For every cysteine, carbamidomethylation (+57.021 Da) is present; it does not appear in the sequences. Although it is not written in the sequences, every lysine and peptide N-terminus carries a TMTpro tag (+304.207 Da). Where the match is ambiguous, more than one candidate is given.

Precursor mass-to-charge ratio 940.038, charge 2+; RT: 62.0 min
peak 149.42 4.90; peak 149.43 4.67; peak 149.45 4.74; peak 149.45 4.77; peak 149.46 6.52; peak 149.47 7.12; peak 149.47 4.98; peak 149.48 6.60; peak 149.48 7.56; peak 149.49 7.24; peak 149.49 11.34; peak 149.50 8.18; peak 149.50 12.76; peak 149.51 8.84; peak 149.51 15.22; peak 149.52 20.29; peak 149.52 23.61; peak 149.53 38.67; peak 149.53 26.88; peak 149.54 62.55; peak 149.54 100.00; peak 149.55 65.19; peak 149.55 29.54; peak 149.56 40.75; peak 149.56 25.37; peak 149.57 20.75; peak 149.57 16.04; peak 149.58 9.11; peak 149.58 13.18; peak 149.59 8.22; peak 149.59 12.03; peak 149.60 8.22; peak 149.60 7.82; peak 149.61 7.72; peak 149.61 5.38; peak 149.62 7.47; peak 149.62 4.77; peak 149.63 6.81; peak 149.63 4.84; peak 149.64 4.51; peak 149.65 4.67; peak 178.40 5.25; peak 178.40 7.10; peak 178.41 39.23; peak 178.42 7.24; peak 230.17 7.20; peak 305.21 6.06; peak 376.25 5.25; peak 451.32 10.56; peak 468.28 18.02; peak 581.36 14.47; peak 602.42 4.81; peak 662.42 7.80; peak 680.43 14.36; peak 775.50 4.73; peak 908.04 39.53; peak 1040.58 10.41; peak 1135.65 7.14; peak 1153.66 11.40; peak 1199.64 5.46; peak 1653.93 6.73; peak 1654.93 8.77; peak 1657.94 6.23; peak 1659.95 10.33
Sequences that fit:
  YIVTCVIM[Oxidation]QK (90%)
Modifications: oxidation on M8; Explained intensity: 16%; Backbone bonds with an ion: 6 of 9; From protein: Dynein light chain Tctex-type 1 (DYNLT1, P63172); Residues: 63-72; Observed mass: 1878.061 Da; Stretches of unproven order: T4-V6, M8-Q9
Annotation:
ion	m/z
parent-CH4SO++	908.04
b1	468.28
b2	581.36
b3	680.43
b7	1153.66
y1	451.32
b6	1040.58
b3-H2O	662.42
b7-H2O	1135.65
whole tag	305.21
y7	1199.64
y4-CH4SO	775.50

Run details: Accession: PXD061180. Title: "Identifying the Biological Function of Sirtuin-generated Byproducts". Material from Homo sapiens was analysed. The study asks whether O-acetyl-ADP-ribose, a byproduct of sirtuin deacetylation, and related metabolites bind proteins. HCT116 cell lysates were treated with water or each metabolite, heated over a temperature gradient, and the soluble proteome was quantified in one TMTpro multiplex using a proteome integral solubility (PISA) assay. The runs are basic reversed-phase fractions of that single multiplex. Experimental condition: strain: HCT116; material: cell lysate; extract: soluble fraction after 48-58 °C heat gradient; multiplexed treatments: water control, O-acetyl-ADP-ribose, ADP-ribose, nicotinamide, NAD, AMP (1 mM each). Proteolysis was carried out with trypsin. The fragmentation method was HCD, and the measurements were made on Orbitrap Fusion Lumos.